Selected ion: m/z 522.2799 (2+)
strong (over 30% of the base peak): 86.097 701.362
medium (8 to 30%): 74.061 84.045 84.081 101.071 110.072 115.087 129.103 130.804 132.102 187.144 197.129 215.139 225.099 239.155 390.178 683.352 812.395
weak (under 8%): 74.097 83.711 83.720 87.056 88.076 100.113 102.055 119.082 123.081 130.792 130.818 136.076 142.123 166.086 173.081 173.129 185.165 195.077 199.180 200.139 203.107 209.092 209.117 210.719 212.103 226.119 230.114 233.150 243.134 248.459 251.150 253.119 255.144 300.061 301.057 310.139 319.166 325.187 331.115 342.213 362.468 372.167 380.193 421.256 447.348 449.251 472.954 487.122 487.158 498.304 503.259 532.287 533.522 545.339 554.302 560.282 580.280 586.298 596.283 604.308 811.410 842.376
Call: ITQPTLHSF 99%
Modified residues: none
Calculated monoisotopic mass: 1042.5447 Da
Error: +0.5 ppm
Intensity explained: 60%
Taxon: Homo sapiens
Neutral mass: 1042.545 Da
Annotation: 166.086 (y1+), 253.119 (y2+), 390.178 (y3+), 503.259 (y4+), 604.308 (y5+), 701.362 (y6+), 215.139 (b2+), 372.167 (y3-H2O+), 586.298 (y5-H2O+), 683.352 (y6-H2O+), 811.410 (y7-H2O+), 812.395 (y7-NH3+), 197.129 (b2-H2O+), 325.187 (b3-H2O+), 187.144 (a2+), 212.103 (int(TQ-H2O)), 225.099 (int(HS)), 226.119 (int(QP)), 230.114 (int(TQ)), 251.150 (int(LH)), 449.251 (int(PTLH)), 74.061 (imm. T), 84.045 (imm. Q-NH3), 86.097 (imm. L/I), 101.071 (imm. Q), 110.072 (imm. H)

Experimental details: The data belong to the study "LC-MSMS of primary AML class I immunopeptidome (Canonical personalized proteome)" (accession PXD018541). Taxon: Homo sapiens. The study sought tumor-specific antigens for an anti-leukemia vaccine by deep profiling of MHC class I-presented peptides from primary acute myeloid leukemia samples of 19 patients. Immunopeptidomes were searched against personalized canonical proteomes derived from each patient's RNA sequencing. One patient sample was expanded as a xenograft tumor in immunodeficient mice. No protease was used to prepare these peptides. Recorded on Q Exactive HF.